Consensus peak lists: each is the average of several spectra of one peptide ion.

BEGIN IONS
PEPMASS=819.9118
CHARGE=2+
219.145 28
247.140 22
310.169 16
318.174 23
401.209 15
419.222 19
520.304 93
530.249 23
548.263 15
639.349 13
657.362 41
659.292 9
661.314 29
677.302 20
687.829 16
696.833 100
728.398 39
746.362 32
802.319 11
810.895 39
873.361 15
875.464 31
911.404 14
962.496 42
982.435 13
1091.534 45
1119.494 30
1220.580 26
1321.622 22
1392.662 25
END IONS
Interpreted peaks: 310.169 y2 | 520.304 y4 | 657.362 y5 | 728.398 y6 | 875.464 y7 | 962.496 y8 | 1091.534 y9 | 1220.580 y10 | 1321.622 y11 | 661.314 y11^2+ | 1392.662 y12 | 696.833 y12^2+ | 746.362 y13^2+ | 247.140 b2 | 318.174 b3 | 419.222 b4 | 548.263 b5 | 677.302 b6 | 911.404 b8 | 982.435 b9 | 1119.494 b10 | 687.829 y12-H2O^2+ | 401.209 b4-H2O | 530.249 b5-H2O | 659.292 b6-H2O | 219.145 a2 | 810.895 precursor-H2O^2+
ID: FVATEESFAHPIYK (very strong)
Elemental formula: C78H111N17O22; Theoretical neutral mass: 1637.8090 Da; Intensity explained: 96%

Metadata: The sample under study is from Zea mays. Fragmentation was done with CID.